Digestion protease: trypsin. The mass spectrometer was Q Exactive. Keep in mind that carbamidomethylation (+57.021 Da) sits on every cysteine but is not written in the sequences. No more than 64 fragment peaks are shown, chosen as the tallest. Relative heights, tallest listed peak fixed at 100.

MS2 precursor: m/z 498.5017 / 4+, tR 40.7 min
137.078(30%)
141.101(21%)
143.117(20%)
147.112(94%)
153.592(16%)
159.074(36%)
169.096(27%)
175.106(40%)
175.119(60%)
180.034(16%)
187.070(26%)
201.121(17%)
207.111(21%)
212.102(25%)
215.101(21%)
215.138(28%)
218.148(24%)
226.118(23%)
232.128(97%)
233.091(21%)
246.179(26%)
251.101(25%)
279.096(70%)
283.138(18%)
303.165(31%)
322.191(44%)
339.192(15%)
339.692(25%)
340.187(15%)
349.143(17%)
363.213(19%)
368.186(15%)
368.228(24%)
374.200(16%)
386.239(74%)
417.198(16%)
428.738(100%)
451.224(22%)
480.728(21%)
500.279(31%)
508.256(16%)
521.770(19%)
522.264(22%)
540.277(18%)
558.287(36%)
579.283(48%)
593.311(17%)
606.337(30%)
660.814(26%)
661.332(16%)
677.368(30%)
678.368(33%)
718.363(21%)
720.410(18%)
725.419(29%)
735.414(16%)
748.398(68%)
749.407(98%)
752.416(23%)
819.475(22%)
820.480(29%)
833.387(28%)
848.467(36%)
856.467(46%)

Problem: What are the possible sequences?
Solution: GTKVDGIYDADPMKNPAAK [0.99]

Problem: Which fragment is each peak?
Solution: [(147.112, "y1"), (159.074, "b2"), (201.121, "y2-NH3"), (218.148, "y2"), (283.138, "int(NPA)"), (368.228, "b4-H2O"), (386.239, "b4"), (428.738, "y8 2+"), (500.279, "y5"), (521.770, "y10 2+"), (540.277, "b6-H2O"), (558.287, "b6"), (579.283, "y11 2+"), (660.814, "y12 2+"), (856.467, "y8")]

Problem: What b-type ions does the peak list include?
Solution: b2, b4 and b6.